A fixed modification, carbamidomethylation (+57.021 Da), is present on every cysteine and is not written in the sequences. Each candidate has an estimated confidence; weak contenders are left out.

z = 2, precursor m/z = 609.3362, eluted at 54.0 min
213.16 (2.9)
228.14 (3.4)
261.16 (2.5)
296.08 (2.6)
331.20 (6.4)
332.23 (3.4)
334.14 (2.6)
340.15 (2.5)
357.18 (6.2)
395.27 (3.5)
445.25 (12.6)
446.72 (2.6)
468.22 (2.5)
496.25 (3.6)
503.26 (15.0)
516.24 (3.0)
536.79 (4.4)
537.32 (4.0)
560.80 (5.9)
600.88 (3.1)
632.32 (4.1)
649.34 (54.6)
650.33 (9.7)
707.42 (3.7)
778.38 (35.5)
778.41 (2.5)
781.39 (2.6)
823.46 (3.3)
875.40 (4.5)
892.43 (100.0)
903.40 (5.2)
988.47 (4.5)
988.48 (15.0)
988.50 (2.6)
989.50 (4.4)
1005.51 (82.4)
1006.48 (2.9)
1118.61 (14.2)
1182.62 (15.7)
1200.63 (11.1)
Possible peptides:
1. VLLNEGFNGVR, probability 99%
Theoretical neutral mass: 1216.6564 Da | Error: +1.2 ppm | Cleavages seen: 7 of 10
Identified fragments:
213.16 (2.9) b2
228.14 (3.4) internal LN
261.16 (2.5) ?
296.08 (2.6) ?
331.20 (6.4) y3
332.23 (3.4) ?
334.14 (2.6) internal EGF
340.15 (2.5) ?
357.18 (6.2) internal LNE
395.27 (3.5) ?
445.25 (12.6) y4
446.72 (2.6) y8 2+
468.22 (2.5) ?
496.25 (3.6) ?
503.26 (15.0) y9 2+
516.24 (3.0) ?
536.79 (4.4) ?
537.32 (4.0) ?
560.80 (5.9) ?
600.88 (3.1) ?
632.32 (4.1) ?
649.34 (54.6) y6
650.33 (9.7) ?
707.42 (3.7) ?
778.38 (35.5) y7
778.41 (2.5) ?
781.39 (2.6) ?
823.46 (3.3) ?
875.40 (4.5) y8-NH3
892.43 (100.0) y8
903.40 (5.2) ?
988.47 (4.5) ?
988.48 (15.0) y9-NH3
988.50 (2.6) ?
989.50 (4.4) ?
1005.51 (82.4) y9
1006.48 (2.9) ?
1118.61 (14.2) y10
1182.62 (15.7) ?
1200.63 (11.1) ?

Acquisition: The sample was taken from Flavobacterium johnsoniae. Sample details: medium: CYE medium. Proteolysis: trypsin. Mass spectrometer: timsTOF Pro.